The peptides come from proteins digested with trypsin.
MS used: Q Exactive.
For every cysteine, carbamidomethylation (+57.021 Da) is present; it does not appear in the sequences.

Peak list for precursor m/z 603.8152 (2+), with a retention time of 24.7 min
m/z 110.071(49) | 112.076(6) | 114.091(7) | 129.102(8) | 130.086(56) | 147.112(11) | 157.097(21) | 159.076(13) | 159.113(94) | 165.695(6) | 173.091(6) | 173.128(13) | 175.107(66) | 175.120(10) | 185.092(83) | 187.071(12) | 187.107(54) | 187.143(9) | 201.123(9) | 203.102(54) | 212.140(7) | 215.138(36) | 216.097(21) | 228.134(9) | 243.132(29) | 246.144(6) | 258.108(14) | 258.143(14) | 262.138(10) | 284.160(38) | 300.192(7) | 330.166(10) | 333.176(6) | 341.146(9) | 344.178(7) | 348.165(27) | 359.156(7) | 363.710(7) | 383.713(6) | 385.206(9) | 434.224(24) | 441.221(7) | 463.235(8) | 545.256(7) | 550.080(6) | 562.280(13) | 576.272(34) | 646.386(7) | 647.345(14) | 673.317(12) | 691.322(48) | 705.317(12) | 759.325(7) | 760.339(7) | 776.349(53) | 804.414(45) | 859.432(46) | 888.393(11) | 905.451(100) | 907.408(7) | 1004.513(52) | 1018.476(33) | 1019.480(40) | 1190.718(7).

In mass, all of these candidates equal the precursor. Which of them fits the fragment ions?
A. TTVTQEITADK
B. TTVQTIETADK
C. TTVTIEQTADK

Option: C; peptide: TTVTIEQTADK.

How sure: almost certain, 99%
Ions assigned:
ion	m/z
y1	147.112
y2	262.138
y3	333.176
y4	434.224
y5	562.280
y6	691.322
y7	804.414
y8	905.451
y9	1004.513
b2	203.102
y1-H2O	129.102
y1-NH3	130.086
y5-NH3	545.256
y6-H2O	673.317
b2-H2O	185.092
b3-H2O	284.160
b4-H2O	385.206
a2	175.107
internal AD-CO	159.076
internal TA	173.091
internal TV-CO	173.128
internal AD	187.071
internal TI-CO	187.143
internal TV	201.123
internal TI	215.138
internal IE	243.132
internal EQ	258.108
internal EQT-H2O	341.146
internal TIE	344.178
internal EQT	359.156